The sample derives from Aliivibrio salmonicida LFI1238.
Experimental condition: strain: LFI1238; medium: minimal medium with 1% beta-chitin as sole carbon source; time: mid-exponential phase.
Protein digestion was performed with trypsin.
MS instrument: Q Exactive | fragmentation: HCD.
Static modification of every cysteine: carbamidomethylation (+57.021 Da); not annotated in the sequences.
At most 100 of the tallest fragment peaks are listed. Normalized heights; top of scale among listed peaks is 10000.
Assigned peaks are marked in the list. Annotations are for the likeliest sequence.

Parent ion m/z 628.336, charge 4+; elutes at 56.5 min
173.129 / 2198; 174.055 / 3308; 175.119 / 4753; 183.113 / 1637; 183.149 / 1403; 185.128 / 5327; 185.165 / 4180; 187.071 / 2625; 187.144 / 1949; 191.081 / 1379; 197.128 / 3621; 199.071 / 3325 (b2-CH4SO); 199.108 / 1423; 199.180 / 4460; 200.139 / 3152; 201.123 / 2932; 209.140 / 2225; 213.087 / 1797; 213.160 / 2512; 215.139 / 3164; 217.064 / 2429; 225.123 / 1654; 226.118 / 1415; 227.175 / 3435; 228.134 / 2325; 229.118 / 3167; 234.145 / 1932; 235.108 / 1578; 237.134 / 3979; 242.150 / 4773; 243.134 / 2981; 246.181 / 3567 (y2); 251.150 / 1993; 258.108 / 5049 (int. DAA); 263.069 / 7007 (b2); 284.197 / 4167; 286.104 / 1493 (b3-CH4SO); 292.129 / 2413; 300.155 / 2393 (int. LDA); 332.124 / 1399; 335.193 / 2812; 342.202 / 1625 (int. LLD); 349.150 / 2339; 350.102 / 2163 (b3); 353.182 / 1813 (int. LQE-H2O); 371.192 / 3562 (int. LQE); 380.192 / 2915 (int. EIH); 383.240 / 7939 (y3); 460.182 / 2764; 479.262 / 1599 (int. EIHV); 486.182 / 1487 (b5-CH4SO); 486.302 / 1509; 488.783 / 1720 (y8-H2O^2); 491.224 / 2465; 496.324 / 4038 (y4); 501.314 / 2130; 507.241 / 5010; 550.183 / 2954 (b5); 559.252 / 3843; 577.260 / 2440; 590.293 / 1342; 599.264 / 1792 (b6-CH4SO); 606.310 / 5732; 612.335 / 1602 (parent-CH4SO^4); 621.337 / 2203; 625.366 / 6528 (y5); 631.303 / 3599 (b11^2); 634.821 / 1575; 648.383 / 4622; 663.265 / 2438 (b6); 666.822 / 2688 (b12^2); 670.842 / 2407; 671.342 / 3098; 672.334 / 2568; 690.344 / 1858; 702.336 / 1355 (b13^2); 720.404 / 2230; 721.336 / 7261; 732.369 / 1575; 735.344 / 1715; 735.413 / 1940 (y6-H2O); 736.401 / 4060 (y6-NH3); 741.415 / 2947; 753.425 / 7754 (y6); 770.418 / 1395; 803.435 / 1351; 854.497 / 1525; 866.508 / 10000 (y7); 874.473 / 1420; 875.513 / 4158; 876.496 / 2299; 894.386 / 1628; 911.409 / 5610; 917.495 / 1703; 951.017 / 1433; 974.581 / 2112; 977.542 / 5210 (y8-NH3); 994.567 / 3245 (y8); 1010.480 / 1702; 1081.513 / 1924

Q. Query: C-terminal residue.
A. Lysine, symbol K.

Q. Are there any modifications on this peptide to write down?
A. Yes, modified as follows: oxidation on M1.

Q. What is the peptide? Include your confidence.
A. M[Oxidation]DSAEIKELLDAALQLQEIHVK
Certainty: 0.99

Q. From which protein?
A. BolA-like protein (VSAL_I0510, B6EMB4), residues 1 to 22.

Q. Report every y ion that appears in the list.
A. y2, y3, y4, y5, y6, y7 and y8.